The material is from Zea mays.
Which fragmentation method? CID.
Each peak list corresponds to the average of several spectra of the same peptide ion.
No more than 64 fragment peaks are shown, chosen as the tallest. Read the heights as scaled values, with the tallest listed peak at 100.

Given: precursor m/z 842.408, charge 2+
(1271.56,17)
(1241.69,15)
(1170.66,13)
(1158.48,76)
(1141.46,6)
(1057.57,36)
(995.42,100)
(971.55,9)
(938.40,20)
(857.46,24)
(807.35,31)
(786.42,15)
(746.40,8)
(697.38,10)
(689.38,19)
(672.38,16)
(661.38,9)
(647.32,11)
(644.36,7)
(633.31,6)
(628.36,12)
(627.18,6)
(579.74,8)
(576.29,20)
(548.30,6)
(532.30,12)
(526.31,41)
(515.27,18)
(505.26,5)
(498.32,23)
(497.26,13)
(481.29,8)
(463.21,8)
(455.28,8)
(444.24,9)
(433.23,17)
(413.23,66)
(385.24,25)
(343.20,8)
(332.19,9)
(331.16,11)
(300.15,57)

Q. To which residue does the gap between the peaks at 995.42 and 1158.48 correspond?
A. Difference 163.06, in line with tyrosine (Y) (residue mass 163.06).

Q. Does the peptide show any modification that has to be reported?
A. Yes, the peptide carries carbamidomethylation on C9.

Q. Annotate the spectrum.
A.
332.19	y3
433.23	y4
532.30	y5
647.32	y6
807.35	y7
938.40	y8
995.42	y9
1158.48	y10
579.74	y10^2
1271.56	y11
300.15	b3
413.23	b4
526.31	b5
689.38	b6
746.40	b7
515.27	y5-NH3
1141.46	y10-NH3
385.24	a4
498.32	a5
661.38	a6
455.28	internal LDLL
505.26	internal DLLY

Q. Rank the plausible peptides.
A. ALDLLYGMC(cam)DVTNAK
Conf.: 99%

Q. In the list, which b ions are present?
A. b3, b4, b5, b6 and b7.

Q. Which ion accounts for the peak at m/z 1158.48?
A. The signal at m/z 1158.48 corresponds to y10, namely the last 10 residues (YGMCDVTNAK), charge 1+.

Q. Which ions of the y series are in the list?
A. y3, y4, y5, y6, y7, y8, y9, y10 and y11.